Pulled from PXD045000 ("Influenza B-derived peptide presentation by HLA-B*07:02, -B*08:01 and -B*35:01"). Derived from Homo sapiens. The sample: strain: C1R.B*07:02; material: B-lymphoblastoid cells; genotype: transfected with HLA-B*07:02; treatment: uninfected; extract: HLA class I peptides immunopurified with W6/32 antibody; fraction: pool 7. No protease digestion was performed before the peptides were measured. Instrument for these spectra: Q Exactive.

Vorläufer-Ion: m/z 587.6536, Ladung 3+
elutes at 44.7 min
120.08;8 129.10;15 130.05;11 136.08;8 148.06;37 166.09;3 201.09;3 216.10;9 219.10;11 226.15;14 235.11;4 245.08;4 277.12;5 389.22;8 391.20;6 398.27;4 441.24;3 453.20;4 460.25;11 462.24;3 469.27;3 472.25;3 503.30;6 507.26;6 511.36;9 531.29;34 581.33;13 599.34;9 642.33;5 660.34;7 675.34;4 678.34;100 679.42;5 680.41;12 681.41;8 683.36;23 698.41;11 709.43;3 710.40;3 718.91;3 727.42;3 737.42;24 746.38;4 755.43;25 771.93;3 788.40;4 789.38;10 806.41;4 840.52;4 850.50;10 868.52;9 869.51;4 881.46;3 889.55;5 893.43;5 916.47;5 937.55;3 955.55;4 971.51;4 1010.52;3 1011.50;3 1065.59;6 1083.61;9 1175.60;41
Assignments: [(148.06, "y1 +E"), (219.10, "y2 +A"), (453.20, "y4 +YA"), (678.34, "y6 +PK"), (806.41, "y7 +Q"), (893.43, "y8 +S"), (245.08, "b2 +ED"), (599.34, "b5 +LKL"), (698.41, "b6 +V"), (755.43, "b7 +G"), (868.52, "b8 +I"), (955.55, "b9 +S"), (1083.61, "b10 +Q"), (771.93, "b14²⁺"), (130.05, "y1-H2O"), (201.09, "y2-H2O"), (660.34, "y6-H2O"), (788.40, "y7-H2O"), (789.38, "y7-NH3"), (581.33, "b5-H2O"), (737.42, "b7-H2O"), (850.50, "b8-H2O"), (469.27, "b9-H2O²⁺"), (1065.59, "b10-H2O"), (840.52, "a8"), (216.10, "internal SQ"), (226.15, "internal PK"), (235.11, "internal YA"), (389.22, "internal PKY"), (398.27, "internal KLVG"), (460.25, "internal PKYA"), (531.29, "internal PKYAA"), (136.08, "Imm-Y")]
Peptide call: EDLKLVGISQPKYAAE
Probability correct: 99%
Competing matches: nothing close
Modified residues: none
Elemental formula: C79H129N19O26
Precursor mass error: +1.9 ppm
Explained intensity: 67%
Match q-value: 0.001
Organism: Homo sapiens